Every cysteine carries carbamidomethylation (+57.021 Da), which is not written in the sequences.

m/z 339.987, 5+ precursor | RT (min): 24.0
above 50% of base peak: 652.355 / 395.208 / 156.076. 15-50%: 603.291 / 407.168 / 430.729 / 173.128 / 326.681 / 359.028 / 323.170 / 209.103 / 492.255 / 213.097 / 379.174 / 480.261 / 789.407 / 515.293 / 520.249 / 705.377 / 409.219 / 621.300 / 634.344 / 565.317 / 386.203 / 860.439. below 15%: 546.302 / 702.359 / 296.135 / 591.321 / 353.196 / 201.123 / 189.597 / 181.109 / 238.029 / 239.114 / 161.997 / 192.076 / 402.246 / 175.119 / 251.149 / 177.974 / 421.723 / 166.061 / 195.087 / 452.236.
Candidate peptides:
- QGTHITVVAHSRPVGH - almost certain
Molecular formula: C73H118N26O21
Calculated mass: 1694.8965 Da
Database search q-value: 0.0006
Protein's organism: Mus musculus
Neutral mass: 1694.899 Da
Order taken from the database: Q1-V7, P13-V14
Peaks accounted for:
* 156.076 = y1
* 213.097 = y2
* 409.219 = y4
* 565.317 = y5
* 652.355 = y6
* 326.681 = y6^2
* 789.407 = y7
* 395.208 = y7^2
* 860.439 = y8
* 430.729 = y8^2
* 480.261 = y9^2
* 195.087 = y2-H2O
* 634.344 = y6-H2O
* 386.203 = y7-H2O^2
* 421.723 = y8-H2O^2
* 407.168 = b4-NH3
* 520.249 = b5-NH3
* 621.300 = b6-NH3
* 173.128 = int TV-CO
* 181.109 = int AH-CO
* 201.123 = int TV
* 209.103 = int AH
* 239.114 = int TH
* 251.149 = int HI
* 296.135 = int GTH
* 452.236 = int AHSR

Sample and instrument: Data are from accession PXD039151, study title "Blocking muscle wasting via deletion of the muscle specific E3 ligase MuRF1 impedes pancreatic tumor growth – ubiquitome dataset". Sample origin: Mus musculus. Sample conditions: material: tibialis anterior muscle (pooled); extract: diGly (K-ε-GG) ubiquitin remnant peptide enrichment. Protease: trypsin. Data were collected with HCD fragmentation on Orbitrap Fusion Lumos.